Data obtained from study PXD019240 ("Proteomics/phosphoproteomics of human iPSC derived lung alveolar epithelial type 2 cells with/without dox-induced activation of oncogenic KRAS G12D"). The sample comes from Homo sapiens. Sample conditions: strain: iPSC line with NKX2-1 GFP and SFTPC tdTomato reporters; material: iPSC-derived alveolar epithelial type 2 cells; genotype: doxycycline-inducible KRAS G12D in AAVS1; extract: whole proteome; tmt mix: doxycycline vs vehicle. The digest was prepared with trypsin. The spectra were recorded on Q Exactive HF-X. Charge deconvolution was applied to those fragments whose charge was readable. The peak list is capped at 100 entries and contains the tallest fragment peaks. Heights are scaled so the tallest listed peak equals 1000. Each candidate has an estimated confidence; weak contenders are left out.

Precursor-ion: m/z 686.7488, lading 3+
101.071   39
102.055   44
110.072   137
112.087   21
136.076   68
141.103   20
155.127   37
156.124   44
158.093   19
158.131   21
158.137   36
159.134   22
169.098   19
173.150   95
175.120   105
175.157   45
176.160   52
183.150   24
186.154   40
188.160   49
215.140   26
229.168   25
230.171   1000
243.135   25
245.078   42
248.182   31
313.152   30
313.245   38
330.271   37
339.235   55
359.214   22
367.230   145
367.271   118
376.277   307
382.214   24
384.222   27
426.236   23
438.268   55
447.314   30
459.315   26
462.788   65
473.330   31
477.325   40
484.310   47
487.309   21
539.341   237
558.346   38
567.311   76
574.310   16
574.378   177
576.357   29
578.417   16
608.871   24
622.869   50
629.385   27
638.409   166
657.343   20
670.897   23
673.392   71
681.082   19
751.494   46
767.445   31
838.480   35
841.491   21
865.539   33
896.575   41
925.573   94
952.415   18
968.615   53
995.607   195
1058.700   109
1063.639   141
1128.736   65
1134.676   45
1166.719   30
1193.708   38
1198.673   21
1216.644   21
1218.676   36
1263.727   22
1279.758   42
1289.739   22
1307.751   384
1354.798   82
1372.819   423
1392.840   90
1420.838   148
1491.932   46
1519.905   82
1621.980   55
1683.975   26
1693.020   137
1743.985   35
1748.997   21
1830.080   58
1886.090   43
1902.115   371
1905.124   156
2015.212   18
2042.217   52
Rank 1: (+229.16)-HAEK(+229.16)APTNIVYK(+229.16)
Confidence in the match: almost certain, 99%
Mods: a TMT 6/10/11-plex tag on the N-terminus, a TMT 6/10/11-plex tag on K4 and a TMT 6/10/11-plex tag on K12
Elemental formula: C86[13C]12H159N20[15N]3O24
Mass error: +0.2 ppm
Source protein: Replication protein A 32 kDa subunit (RPA2, P15927)
Species: Homo sapiens
Order not fixed by the main ion series: P6-T7
Fragment annotation: {"376.277": "y1", "539.341": "y2", "638.409": "y3", "751.494": "y4", "865.539": "y5", "1063.639": "y7", "1134.676": "y8", "1491.932": "y9", "367.230": "b1", "438.268": "b2", "567.311": "b3", "462.788": "b4++", "995.607": "b5", "1193.708": "b7", "1307.751": "b8", "1420.838": "b9", "1519.905": "b10", "1289.739": "b8-H2O", "339.235": "a1", "1279.758": "a8", "1392.840": "a9", "681.082": "p-NH3+++", "313.152": "int. PTN", "426.236": "int. PTNI", "558.346": "int. AEK(+229.16)", "629.385": "int. AEK(+229.16)A", "102.055": "imm(E)", "110.072": "imm(H)", "136.076": "imm(Y)", "230.171": "tag ion"}